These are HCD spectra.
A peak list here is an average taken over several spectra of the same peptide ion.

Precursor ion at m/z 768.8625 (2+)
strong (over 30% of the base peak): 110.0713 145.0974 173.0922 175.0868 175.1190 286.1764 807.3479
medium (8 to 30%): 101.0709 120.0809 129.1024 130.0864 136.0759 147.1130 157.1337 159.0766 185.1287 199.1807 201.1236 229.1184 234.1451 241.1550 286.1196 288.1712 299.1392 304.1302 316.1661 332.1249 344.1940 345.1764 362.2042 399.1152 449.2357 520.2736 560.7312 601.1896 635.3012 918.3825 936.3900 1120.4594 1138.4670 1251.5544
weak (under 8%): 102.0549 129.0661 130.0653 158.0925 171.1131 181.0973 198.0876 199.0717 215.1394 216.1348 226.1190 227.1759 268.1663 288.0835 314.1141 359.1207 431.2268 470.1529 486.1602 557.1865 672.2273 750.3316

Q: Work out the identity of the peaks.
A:
y1 147.1130
y2 234.1451
y3 362.2042
y4 449.2357
y5 520.2736
y6 635.3012
y7 750.3316
y8 807.3479
y9 936.3900
y10 1138.4670
y11 1251.5544
b2 173.0922
b3 286.1764
y1-18 129.1024
y1-17 130.0864
y2-18 216.1348
y3-18 344.1940
y3-17 345.1764
y4-18 431.2268
y9-18 918.3825
y10-18 1120.4594
y10-18^2+ 560.7312
b3-18 268.1663
a2 145.0974
AI-28 internal 157.1337
AS internal 159.0766
AI internal 185.1287
II-28 internal 199.1807
II internal 227.1759
GDD internal 288.0835
IW[Oxidation]-28 internal 288.1712
W[Oxidation]E-28 internal 304.1302
W[Oxidation]E-18 internal 314.1141
IW[Oxidation] internal 316.1661
W[Oxidation]E internal 332.1249
GDDA internal 359.1207
Imm-Q 101.0709
Imm-E 102.0549

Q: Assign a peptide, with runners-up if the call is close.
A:
* TAIIW[Oxidation]EGDDASQSK - 99%

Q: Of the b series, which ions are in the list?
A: b2 and b3.